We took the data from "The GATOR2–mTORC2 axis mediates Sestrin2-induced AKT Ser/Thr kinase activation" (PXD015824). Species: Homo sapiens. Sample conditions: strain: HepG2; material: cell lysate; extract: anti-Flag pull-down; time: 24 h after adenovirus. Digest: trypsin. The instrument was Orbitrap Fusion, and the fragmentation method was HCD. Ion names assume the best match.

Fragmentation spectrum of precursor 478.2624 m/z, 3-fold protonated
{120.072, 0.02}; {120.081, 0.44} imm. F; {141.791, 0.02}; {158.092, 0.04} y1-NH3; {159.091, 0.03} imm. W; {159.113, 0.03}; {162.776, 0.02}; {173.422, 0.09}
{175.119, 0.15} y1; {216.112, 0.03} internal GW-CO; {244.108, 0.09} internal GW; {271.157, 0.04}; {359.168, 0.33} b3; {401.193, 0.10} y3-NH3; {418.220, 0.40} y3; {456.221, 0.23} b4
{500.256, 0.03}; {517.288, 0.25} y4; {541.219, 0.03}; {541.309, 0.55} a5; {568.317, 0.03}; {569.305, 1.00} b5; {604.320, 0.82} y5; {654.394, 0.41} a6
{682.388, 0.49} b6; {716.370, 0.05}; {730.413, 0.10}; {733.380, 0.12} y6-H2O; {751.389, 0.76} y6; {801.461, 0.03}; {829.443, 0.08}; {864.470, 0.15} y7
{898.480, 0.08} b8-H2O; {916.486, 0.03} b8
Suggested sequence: SRDPIIFSVGWR
Reliability: high, 99%
Modified residues: none
Elemental formula: C66H101N19O17
Monoisotopic mass: 1431.7623 Da
Precursor error: +2.2 ppm
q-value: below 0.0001
Protein: Ribosome biogenesis protein BMS1 homolog (BMS1, Q14692)
Measured neutral mass: 1431.765 Da